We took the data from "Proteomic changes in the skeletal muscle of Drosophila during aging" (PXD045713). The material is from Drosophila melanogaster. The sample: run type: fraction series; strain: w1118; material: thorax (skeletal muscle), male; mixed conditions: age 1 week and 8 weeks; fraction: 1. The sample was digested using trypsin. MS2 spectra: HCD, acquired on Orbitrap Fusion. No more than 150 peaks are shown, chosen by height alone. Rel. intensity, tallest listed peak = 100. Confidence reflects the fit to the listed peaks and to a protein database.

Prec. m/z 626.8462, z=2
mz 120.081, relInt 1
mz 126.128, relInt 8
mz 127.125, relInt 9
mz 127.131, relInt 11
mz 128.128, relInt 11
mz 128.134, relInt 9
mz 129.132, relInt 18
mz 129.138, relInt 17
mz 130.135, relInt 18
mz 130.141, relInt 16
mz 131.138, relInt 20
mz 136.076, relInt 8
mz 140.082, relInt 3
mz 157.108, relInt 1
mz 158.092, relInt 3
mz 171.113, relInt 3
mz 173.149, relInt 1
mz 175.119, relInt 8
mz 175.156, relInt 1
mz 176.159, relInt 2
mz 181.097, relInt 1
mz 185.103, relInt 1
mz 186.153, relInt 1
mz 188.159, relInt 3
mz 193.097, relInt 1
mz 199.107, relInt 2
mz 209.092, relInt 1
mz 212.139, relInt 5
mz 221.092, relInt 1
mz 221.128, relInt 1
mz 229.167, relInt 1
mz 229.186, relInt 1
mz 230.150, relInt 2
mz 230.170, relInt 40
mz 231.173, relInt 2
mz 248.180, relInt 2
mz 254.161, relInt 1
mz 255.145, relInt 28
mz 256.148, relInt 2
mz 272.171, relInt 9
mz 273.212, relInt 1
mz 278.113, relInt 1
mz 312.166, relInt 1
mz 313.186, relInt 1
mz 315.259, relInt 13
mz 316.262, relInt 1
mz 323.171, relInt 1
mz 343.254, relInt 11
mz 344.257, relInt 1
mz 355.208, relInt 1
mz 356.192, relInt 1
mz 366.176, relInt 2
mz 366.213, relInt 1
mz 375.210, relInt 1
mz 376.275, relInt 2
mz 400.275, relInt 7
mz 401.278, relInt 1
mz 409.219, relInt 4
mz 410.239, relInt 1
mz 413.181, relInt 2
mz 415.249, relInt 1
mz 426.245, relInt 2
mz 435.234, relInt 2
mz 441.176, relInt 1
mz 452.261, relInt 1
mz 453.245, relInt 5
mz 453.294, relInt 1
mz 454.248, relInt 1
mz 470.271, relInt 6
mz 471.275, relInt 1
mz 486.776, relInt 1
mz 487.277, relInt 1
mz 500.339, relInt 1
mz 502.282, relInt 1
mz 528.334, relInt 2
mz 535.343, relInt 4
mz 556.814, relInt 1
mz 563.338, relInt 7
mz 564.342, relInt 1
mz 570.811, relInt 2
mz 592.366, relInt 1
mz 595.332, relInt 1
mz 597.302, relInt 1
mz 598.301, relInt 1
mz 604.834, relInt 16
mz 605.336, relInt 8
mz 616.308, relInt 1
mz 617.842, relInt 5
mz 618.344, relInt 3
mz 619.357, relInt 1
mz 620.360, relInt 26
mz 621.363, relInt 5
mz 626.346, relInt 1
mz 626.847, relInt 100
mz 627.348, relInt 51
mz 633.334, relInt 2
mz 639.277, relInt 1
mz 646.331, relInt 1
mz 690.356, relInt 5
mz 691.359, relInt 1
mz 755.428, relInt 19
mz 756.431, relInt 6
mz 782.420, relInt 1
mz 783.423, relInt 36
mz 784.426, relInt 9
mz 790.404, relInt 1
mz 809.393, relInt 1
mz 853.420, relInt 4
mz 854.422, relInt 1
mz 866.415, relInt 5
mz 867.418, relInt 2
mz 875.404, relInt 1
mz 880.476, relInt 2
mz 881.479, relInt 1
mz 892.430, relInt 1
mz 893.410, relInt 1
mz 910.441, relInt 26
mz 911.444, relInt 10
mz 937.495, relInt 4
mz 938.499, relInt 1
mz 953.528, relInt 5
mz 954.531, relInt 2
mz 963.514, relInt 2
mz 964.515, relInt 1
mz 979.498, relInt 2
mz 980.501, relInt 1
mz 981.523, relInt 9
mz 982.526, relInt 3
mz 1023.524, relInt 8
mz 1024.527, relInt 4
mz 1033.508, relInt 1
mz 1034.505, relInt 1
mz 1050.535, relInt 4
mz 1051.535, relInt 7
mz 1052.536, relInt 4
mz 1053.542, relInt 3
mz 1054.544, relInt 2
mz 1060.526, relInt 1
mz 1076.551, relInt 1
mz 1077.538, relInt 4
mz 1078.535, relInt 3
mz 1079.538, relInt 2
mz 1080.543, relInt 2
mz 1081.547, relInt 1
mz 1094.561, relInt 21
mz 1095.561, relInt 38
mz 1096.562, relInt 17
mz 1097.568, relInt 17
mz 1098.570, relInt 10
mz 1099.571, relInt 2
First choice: [+229.1629]-IGYGYPTPR (confidence 0.99)
Calculated mass: 1251.6815 Da | Precursor mass error: -2.9 ppm | Bond coverage: 8 of 8 | Species: Drosophila melanogaster | Precursor neutral mass: 1251.678 Da
Explained peaks:
175.119 → y1
272.171 → y2
470.271 → y4
633.334 → y5
690.356 → y6
853.420 → y7
910.441 → y8
343.254 → b1
400.275 → b2
563.338 → b3
620.360 → b4
783.423 → b5
880.476 → b6
981.523 → b7
157.108 → y1-H2O
158.092 → y1-NH3
254.161 → y2-H2O
255.145 → y2-NH3
355.208 → y3-H2O
356.192 → y3-NH3
452.261 → y4-H2O
453.245 → y4-NH3
616.308 → y5-NH3
892.430 → y8-H2O
893.410 → y8-NH3
963.514 → b7-H2O
315.259 → a1
535.343 → a3
592.366 → a4
755.428 → a5
953.528 → a7
617.842 → precursor-H2O++
626.847 → precursor++
171.113 → internal PT-CO
181.097 → internal PT-H2O
193.097 → internal GY-CO
199.107 → internal PT
221.092 → internal GY
278.113 → internal GYG
441.176 → internal GYGY
136.076 → Imm-Y
230.170 → cleaved tag
126.128 → reporter
127.125 → reporter
127.131 → reporter
128.128 → reporter
128.134 → reporter
129.132 → reporter
129.138 → reporter
130.135 → reporter
130.141 → reporter
131.138 → reporter
231.173 → cleaved tag isotope
256.148 → y2-NH3 isotope
316.262 → a1 isotope
344.257 → b1 isotope
401.278 → b2 isotope
454.248 → y4-NH3 isotope
471.275 → y4 isotope
564.342 → b3 isotope
618.344 → precursor-H2O++ isotope
621.363 → b4 isotope
627.348 → precursor++ isotope
691.359 → y6 isotope
756.431 → a5 isotope
784.426 → b5 isotope
854.422 → y7 isotope
881.479 → b6 isotope
911.444 → y8 isotope
954.531 → a7 isotope
964.515 → b7-H2O isotope
982.526 → b7 isotope